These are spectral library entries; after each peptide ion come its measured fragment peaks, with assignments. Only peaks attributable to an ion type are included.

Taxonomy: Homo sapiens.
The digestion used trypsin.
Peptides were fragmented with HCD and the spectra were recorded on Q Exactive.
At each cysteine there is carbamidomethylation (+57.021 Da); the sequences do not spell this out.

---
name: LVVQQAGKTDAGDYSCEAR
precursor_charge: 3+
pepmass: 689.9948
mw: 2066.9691
mass: [101.071, 136.076, 175.119, 185.165, 186.124, 189.087, 213.159, 217.082, 228.134, 246.156, 257.124, 312.228, 356.193, 375.198, 535.228, 622.260, 686.794, 715.301, 741.817, 750.821, 785.323, 805.845, 806.339, 814.850, 869.873, 870.368, 878.878, 900.349, 919.412, 928.413, 957.371, 977.948, 978.450, 1028.409, 1143.434, 1226.467, 1244.483, 1372.576, 1429.597, 1500.636]
i: [0.064, 0.176, 0.172, 1.000, 0.138, 0.149, 0.797, 0.197, 0.298, 0.197, 0.077, 0.089, 0.112, 0.058, 0.168, 0.461, 0.070, 0.169, 0.052, 0.282, 0.484, 0.260, 0.478, 0.208, 0.206, 0.561, 0.136, 0.166, 0.072, 0.566, 0.510, 0.070, 0.097, 0.377, 0.298, 0.055, 0.489, 0.052, 0.161, 0.104]
annotation: ["imm Q", "imm Y", "y1", "a2", "int. GK", "int. TD-CO", "b2", "int. TD", "int. VQ", "y2", "int. QQ", "b3", "int. VQQ", "y3", "y4", "y5", "y12++", "y13++", "y14-H2O++", "y14++", "y6", "y15-H2O++", "y15-NH3++", "y15++", "y16-H2O++", "y16-NH3++", "y16++", "y7", "y17-H2O++", "y17++", "y8", "y18++", "y18++ 13C", "y9", "y10", "y11-H2O", "y11", "y12", "y13", "y14"]
Conf.: almost certain

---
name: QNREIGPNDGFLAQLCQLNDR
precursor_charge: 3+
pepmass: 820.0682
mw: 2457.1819
mass: [101.071, 120.081, 157.133, 175.119, 185.128, 200.103, 289.096, 290.145, 313.186, 327.130, 384.150, 402.180, 404.188, 503.737, 512.743, 514.750, 517.272, 528.251, 532.249, 532.743, 541.254, 605.782, 606.277, 613.340, 614.787, 624.309, 628.303, 641.335, 645.330, 662.324, 662.820, 671.329, 681.330, 698.355, 706.849, 788.334, 805.359, 901.418, 909.451, 918.444, 1024.478, 1028.494, 1029.475, 1046.502, 1064.474, 1081.500, 1100.512, 1117.539, 1200.574, 1211.543, 1213.589, 1228.568, 1230.624, 1313.656, 1341.654, 1412.688]
i: [0.095, 0.425, 0.043, 0.280, 0.044, 0.107, 0.062, 0.079, 0.085, 0.051, 0.135, 0.061, 0.219, 0.075, 0.046, 0.087, 0.218, 0.103, 0.104, 0.146, 0.251, 0.099, 0.116, 0.096, 0.218, 0.127, 0.075, 0.271, 0.240, 0.045, 0.060, 0.080, 0.074, 0.168, 0.055, 0.085, 1.000, 0.052, 0.072, 0.792, 0.193, 0.046, 0.195, 0.673, 0.119, 0.285, 0.120, 0.879, 0.135, 0.138, 0.054, 0.338, 0.307, 0.077, 0.099, 0.107]
annotation: ["a1", "imm F", "int. LA-CO", "y1", "int. LA", "int. AQ", "int. CQ", "y2", "int. LAQ", "int. PND", "int. GPND", "int. QLC", "y3", "b9-H2O++", "b9++", "y8-H2O++", "y4", "b4", "b10-H2O++", "b10-NH3++", "b10++", "b11-H2O++", "b11-NH3++", "a5", "b11++", "b5-NH3", "y5-NH3", "b5", "y5", "b12-H2O++", "b12-NH3++", "b12++", "b6-NH3", "b6", "b13++", "y6-NH3", "y6", "y7-NH3", "b8", "y7", "b9", "y8-H2O", "y8-NH3", "y8", "b10-NH3", "b10", "y9-NH3", "y9", "a11", "b11-NH3", "y10-NH3", "b11", "y10", "a12", "b12", "b13"]
Conf.: almost certain

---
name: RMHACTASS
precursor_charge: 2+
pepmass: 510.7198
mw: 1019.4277
mass: [106.050, 110.071, 112.087, 133.043, 175.071, 193.081, 248.625, 288.148, 328.640, 333.122, 365.167, 370.159, 379.165, 405.678, 414.682, 425.207, 449.194, 458.199, 468.249, 496.243, 656.273, 729.325, 739.309, 757.321, 800.362, 828.359]
i: [0.098, 0.048, 0.028, 1.000, 0.138, 0.298, 0.118, 0.045, 0.373, 0.028, 0.126, 0.614, 0.216, 0.147, 0.055, 0.239, 0.052, 0.041, 0.115, 0.252, 0.178, 0.122, 0.108, 0.184, 0.278, 0.237]
annotation: ["y1", "imm H", "imm R-NH3", "imm C(cam)", "y2-H2O", "y2", "b4++", "b2", "b5++", "int. ACT", "y4", "b6-H2O++", "b6++", "b7-H2O++", "b7++", "b3", "b8-H2O++", "b8++", "a4", "b4", "b5", "a6", "b6-H2O", "b6", "a7", "b7"]
Conf.: almost certain

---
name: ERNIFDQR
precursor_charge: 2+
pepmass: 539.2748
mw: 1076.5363
mass: [102.055, 112.087, 120.081, 157.108, 158.092, 175.119, 200.139, 228.134, 268.140, 269.124, 285.166, 286.150, 303.176, 383.166, 400.193, 418.203, 466.239, 474.753, 485.282, 496.249, 513.276, 530.269, 565.271, 632.349, 660.344, 678.355, 757.360, 758.351, 775.370, 792.397, 903.429]
i: [0.013, 0.018, 0.018, 0.014, 0.018, 0.075, 0.014, 0.040, 0.027, 0.073, 0.046, 0.110, 1.000, 0.034, 0.023, 0.027, 0.013, 0.091, 0.021, 0.015, 0.027, 0.087, 0.063, 0.017, 0.051, 0.034, 0.055, 0.032, 0.831, 0.080, 0.031]
annotation: ["a1", "imm R-NH3", "imm F", "y1-H2O", "y1-NH3", "y1", "int. NI-CO", "int. NI", "b2-H2O", "b2-NH3", "y2-H2O", "b2", "y2", "b3-NH3", "b3", "y3", "y7-NH3++", "y7++", "a4", "b4-NH3", "b4", "parent-H2O++", "y4", "a5", "b5", "y5", "b6-H2O", "b6-NH3", "b6", "y6", "b7"]
Conf.: almost certain

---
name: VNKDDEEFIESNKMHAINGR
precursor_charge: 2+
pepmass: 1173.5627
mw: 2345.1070
mass: [175.119, 232.140, 243.145, 346.183, 457.239, 459.266, 530.303, 572.266, 667.362, 701.308, 798.402, 830.350, 887.930, 926.496, 945.441, 977.418, 1002.958, 1040.540, 1058.493, 1062.507, 1067.003, 1073.484, 1090.500, 1110.544, 1115.514, 1124.022, 1127.571, 1164.554, 1165.048, 1219.546, 1239.595, 1256.614, 1306.574, 1369.699, 1420.620, 1516.767, 1548.712, 1645.815, 1661.749, 1679.762, 1774.848, 1816.821, 1887.865, 1889.875, 2000.946, 2004.905]
i: [0.102, 0.143, 0.061, 0.367, 0.158, 0.323, 0.409, 0.201, 0.601, 0.134, 0.373, 0.153, 0.161, 0.178, 0.288, 0.170, 0.130, 0.193, 0.084, 0.047, 0.227, 0.047, 0.194, 0.065, 0.055, 0.121, 0.566, 0.368, 1.000, 0.155, 0.090, 0.731, 0.047, 0.443, 0.049, 0.382, 0.105, 0.175, 0.078, 0.078, 0.139, 0.099, 0.064, 0.127, 0.096, 0.070]
annotation: ["y1", "y2", "int. NK", "y3", "b4", "y4", "y5", "b5", "y6", "b6", "y7", "b7", "y15++", "y8", "y16++", "b8", "y17++", "y9", "y18-NH3++", "a9", "y18++", "b9-NH3", "b9", "y10-NH3", "y19-NH3++", "y19++", "y10", "parent-H2O++", "parent-NH3++", "b10", "y11-NH3", "y11", "b11", "y12", "b12", "y13", "b13", "y14", "b14-H2O", "b14", "y15", "b15", "b16", "y16", "b17", "y17"]
Conf.: almost certain